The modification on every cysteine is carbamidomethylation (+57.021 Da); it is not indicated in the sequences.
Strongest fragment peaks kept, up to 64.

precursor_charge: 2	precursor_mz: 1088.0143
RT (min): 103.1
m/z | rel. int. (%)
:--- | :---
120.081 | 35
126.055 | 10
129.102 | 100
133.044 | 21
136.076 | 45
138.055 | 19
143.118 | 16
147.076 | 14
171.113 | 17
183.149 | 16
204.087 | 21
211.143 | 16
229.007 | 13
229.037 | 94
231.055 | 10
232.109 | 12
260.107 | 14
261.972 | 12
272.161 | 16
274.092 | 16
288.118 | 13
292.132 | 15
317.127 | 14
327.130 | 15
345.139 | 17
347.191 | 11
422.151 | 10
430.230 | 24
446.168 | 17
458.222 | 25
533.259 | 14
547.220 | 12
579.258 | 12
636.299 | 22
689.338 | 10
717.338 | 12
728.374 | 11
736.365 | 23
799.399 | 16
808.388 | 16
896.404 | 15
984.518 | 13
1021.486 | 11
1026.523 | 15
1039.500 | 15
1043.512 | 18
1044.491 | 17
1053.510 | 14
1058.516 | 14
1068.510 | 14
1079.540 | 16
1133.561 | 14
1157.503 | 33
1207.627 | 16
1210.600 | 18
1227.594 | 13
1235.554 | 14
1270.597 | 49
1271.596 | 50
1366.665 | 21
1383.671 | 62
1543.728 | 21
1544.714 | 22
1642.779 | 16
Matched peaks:
347.191	y4
533.259	y6 +GE
736.365	b7
896.404	b8 +C
1157.503	b10 +FN
579.258	b10^2
1270.597	b11 +I
1383.671	b12 +L
1543.728	b13 +C
1642.779	b14 +V
171.113	y2-H2O
458.222	y5-H2O
1366.665	b12-NH3
272.161	internal TGI
288.118	internal GET
317.127	internal CVG
422.151	internal CFN
120.081	F immonium
133.044	C(cam) immonium
1271.596	b11 isotope
Best candidate: KSTSQGFCFNILCVGETGIG (0.90)
Mods: only the fixed ones | Formula: C93H147N25O31S2 | Calculated monoisotopic mass: 2174.0136 Da | Mass error: +0.2 ppm | Share of listed intensity explained: 36% | Backbone bonds with an ion: 8 of 19 | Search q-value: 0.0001 | Taxon: Homo sapiens | Order not fixed by the main ion series: K1-F7, F9-N10, G15-E16, T17-G20

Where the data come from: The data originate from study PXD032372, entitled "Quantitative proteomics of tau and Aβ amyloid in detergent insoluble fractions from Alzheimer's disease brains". Sample: Homo sapiens. Conditions of this sample: material: frontal cortex; clinical group: Alzheimer's disease. Protein cleavage by Lys-N. Setup: Orbitrap Eclipse, HCD.